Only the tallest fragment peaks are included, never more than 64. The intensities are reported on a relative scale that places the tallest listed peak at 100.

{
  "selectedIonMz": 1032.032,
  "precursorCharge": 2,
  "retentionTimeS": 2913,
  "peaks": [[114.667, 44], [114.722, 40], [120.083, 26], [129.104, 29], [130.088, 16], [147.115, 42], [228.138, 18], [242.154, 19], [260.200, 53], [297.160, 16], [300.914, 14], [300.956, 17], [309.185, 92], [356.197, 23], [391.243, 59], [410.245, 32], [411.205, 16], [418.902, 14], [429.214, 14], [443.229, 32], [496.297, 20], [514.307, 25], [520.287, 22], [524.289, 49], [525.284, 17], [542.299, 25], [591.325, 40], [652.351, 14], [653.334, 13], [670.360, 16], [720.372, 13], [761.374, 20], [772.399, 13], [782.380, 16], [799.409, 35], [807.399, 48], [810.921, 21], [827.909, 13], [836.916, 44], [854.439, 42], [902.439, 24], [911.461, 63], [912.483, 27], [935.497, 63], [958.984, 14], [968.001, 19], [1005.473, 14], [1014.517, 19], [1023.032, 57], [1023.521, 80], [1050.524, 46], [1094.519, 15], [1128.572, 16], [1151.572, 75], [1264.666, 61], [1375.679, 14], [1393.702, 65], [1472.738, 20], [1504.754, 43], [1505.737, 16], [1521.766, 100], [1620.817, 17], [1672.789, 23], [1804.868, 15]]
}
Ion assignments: 147.12 y1 | 260.20 y2 | 391.24 y3 | 520.29 y4 | 591.33 y5 | 720.37 y6 | 807.40 y7 | 935.50 y8 | 1050.52 y9 | 1151.57 y10 | 1264.67 y11 | 1393.70 y12 | 1521.77 y13 | 761.37 y13++ | 1620.82 y14 | 810.92 y14++ | 854.44 y15++ | 911.46 y16++ | 968.00 y17++ | 242.15 b3 | 356.20 b4 | 443.23 b5 | 542.30 b6 | 670.36 b7 | 799.41 b8 | 912.48 b9 | 1128.57 b11 | 1472.74 b14 | 772.40 b15++ | 836.92 b16++ | 902.44 b17++ | 958.98 b18++ | 129.10 y1-H2O | 130.09 y1-NH3 | 1375.68 y12-H2O | 1504.75 y13-NH3 | 1804.87 y16-NH3 | 524.29 b6-H2O | 652.35 b7-H2O | 653.33 b7-NH3 | 782.38 b8-NH3 | 827.91 b16-H2O++ | 514.31 a6 | 1023.03 prec-H2O++ | 1023.52 prec-NH3++ | 228.14 IN internal | 429.21 NSVQ internal
Candidate sequences:
1. AGINSVQELTDKSEAEMIK	0.99
Modifications: none
Molecular formula: C86H147N23O33S
Theoretical neutral mass: 2062.0252 Da
Intensity explained: 79%
Bond coverage: 17 of 18
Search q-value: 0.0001
Precursor neutral mass: 2062.049 Da
Stretches of unproven order: A1-G2

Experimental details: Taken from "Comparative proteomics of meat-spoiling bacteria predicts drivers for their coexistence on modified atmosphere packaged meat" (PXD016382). Sample conditions: material: bacterial cells; medium: meat simulation medium; time: exponential growth phase. Cleavage enzyme: trypsin. Acquisition details: instrument Q Exactive HF-X, fragmentation HCD.